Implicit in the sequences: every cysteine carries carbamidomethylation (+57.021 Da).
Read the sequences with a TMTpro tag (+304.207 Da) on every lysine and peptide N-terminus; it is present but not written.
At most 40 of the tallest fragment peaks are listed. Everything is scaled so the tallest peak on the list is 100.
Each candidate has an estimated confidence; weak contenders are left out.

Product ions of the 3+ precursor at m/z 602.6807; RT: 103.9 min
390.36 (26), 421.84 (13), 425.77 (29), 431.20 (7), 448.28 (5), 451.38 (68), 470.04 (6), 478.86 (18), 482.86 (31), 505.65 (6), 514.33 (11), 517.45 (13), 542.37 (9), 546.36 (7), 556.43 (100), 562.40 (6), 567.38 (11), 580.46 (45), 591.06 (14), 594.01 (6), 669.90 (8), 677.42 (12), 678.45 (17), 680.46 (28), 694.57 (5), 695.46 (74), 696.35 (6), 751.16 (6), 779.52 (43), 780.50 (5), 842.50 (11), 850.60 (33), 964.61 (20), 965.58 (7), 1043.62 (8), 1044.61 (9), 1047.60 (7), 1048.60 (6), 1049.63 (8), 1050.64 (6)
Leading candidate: LVYVANFDEK
Probability: 99%
Formula: C72[13C]14H134N14[15N]4O23
Mass error: -1.0 ppm
Explained intensity: 82%
Species: Homo sapiens
Neutral mass: 1805.020 Da
Order not fixed by the main ion series: L1-V2
Identified fragments: 390.36 -> a1, 421.84 -> y4 2+, 425.77 -> b5 2+, 451.38 -> y1, 478.86 -> y5 2+, 482.86 -> b6 2+, 514.33 -> y6 2+, 517.45 -> b2, 556.43 -> b7 2+, 562.40 -> y2-H2O, 580.46 -> y2, 677.42 -> y3-H2O, 678.45 -> b9 2+ or y3-NH3, 680.46 -> b3, 695.46 -> y3, 696.35 -> y3 M+1, 779.52 -> b4, 780.50 -> b4 M+1, 842.50 -> y4, 850.60 -> b5, 964.61 -> b6, 965.58 -> b6 M+1

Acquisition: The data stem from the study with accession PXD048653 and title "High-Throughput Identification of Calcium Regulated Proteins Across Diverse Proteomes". Sample source (organism): Homo sapiens. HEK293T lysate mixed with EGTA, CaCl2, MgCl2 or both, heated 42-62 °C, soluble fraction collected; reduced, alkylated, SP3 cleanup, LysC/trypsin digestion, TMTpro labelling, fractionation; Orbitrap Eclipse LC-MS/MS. Conditions of this sample: strain: HEK293T; material: cell lysate, soluble fraction after heating; treatment: thermal gradient 42-62 °C (PISA); fraction: 2. The proteins were cleaved with trypsin. MS/MS on Orbitrap Eclipse, fragmentation by CID. Fragments were measured at unit resolution, so match them within 0.5 m/z.